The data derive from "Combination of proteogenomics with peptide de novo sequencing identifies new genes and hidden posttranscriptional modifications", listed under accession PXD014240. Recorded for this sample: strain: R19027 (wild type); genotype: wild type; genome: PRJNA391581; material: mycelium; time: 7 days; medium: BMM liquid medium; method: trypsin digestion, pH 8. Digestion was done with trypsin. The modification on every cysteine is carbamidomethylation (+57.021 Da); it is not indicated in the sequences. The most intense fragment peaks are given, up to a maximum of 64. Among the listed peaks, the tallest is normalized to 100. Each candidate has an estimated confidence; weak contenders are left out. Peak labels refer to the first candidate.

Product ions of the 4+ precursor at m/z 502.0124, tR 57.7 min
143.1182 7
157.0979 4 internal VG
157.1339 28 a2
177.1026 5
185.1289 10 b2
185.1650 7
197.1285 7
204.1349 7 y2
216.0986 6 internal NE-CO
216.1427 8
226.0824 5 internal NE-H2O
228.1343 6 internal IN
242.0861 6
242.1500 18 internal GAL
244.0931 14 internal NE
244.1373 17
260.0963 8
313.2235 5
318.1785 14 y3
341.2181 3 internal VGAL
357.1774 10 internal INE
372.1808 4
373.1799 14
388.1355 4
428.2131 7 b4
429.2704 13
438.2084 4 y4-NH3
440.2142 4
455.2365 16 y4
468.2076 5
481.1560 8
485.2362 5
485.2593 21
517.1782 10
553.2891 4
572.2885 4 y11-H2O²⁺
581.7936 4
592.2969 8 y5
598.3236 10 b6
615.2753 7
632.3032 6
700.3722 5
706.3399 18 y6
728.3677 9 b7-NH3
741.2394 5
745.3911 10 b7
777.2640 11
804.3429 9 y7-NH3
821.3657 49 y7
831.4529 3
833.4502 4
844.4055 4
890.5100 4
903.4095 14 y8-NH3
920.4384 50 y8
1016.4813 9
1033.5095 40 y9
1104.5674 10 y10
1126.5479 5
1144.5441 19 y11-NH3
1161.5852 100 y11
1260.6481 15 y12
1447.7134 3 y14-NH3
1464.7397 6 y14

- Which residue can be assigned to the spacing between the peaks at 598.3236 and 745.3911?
  The step is 147.0675; phenylalanine (F) has residue mass 147.0684 and matches it.

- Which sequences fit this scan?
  {"AINELGFVGALVDNHHNGK": "very high"}